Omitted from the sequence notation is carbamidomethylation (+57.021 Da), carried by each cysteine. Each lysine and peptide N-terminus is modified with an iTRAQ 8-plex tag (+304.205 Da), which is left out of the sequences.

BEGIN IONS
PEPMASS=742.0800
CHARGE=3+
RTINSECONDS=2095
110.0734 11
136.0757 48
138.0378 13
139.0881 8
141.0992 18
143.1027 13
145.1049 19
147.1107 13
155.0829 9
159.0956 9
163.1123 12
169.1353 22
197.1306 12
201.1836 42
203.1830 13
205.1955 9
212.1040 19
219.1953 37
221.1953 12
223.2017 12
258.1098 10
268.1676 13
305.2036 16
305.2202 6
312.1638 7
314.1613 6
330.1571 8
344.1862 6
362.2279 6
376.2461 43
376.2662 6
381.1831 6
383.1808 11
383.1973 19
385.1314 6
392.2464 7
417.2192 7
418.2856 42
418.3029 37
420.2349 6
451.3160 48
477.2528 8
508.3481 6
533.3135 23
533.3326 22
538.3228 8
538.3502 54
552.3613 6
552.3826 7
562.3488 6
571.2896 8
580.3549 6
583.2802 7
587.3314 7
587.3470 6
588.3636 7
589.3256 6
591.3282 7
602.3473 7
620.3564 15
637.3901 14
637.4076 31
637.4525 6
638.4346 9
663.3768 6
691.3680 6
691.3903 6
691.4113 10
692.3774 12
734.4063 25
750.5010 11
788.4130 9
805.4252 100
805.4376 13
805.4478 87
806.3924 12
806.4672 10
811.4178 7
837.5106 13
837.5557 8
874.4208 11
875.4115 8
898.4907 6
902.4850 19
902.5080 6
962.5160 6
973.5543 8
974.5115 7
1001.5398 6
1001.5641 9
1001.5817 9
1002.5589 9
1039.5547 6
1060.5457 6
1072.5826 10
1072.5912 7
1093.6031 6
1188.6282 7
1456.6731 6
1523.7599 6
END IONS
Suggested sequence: LN[+0.9840]SANPVADAESIVSK [secure]
Molecular formula: C82[13C]14H162N24[15N]2O33
Theoretical neutral mass: 2223.2208 Da
Precursor error: -1.2 ppm
Matched intensity: 23%
Bond coverage: 12 of 15
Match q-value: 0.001
Precursor neutral mass: 2223.218 Da
Order not fixed by the main ion series: D9-S12
Assigned peaks: y(1) = 451.3160; y(2) = 538.3502; y(3) = 637.4076; y(4) = 750.5010; b(1) = 418.3029; b(2) = 533.3326; b(3) = 620.3564; b(4) = 691.3903; b(5) = 805.4376; b(6) = 902.4850; b(7) = 1001.5641; b(8) = 1072.5912; b(3)-H2O = 602.3473; b(5)-NH3 = 788.4130; a(7) = 973.5543; internal ADA = 258.1098; internal PVA = 268.1676; b(7) 13C = 1002.5589

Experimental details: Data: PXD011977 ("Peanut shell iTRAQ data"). Sample species: Arachis hypogaea. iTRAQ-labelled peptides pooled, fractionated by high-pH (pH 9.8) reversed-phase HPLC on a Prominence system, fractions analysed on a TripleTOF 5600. The proteins underwent trypsin digestion. MS instrument: TripleTOF 5600.